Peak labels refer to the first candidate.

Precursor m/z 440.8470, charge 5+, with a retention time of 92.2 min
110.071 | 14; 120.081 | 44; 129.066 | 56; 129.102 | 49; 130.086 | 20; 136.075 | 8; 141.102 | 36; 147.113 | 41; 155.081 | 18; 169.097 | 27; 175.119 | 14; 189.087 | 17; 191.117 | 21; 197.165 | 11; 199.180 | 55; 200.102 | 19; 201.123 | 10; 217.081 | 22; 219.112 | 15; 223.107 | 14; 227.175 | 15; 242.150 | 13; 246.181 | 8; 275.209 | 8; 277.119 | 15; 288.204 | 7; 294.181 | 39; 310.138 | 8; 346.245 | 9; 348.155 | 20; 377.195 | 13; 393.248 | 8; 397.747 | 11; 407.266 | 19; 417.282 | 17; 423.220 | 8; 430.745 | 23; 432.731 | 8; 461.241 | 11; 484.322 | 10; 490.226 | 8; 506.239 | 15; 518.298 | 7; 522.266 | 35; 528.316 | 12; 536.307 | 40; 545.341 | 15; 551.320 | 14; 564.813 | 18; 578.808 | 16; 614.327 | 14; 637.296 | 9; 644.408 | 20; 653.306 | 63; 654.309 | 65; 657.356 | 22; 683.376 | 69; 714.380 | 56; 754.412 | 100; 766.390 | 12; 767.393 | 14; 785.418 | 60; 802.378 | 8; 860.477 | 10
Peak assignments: 147.113 [y1]; 275.209 [y2]; 346.245 [y3]; 417.282 [y4]; 545.341 [y5]; 644.408 [y6]; 860.477 [y8]; 430.745 [y8²⁺]; 242.150 [b2]; 522.266 [b9²⁺]; 578.808 [b10²⁺]; 614.327 [b11²⁺]; 714.380 [b13²⁺]; 129.102 [y1-H2O]; 130.086 [y1-NH3]; 528.316 [y5-NH3]; 110.071 [Imm-H]
Best candidate: IQDLEHHLGLALSEVQAAKK
Match confidence: almost certain, 99%
Molecular formula: C97H162N28O30
Calculated monoisotopic mass: 2199.2012 Da
Cleavages seen: 12 of 19
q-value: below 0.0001
Protein: Rab GTPase-activating protein 1 (Rabgap1, A2AWA9)
Further peaks fit a co-eluting peptide: GAAFEIFK, charge 2, m/z 441.74; its peaks: 129.066 [b2]; 200.102 [b3]; 294.181 [y2]; 407.266 [y3]; 536.307 [y4]; 683.376 [y5]; 754.412 [y6]

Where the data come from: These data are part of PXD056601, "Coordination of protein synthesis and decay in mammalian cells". Sample origin: Mus musculus. Proteolytic enzyme: trypsin. Instrument: Orbitrap Exploris 480 (fragmentation by HCD).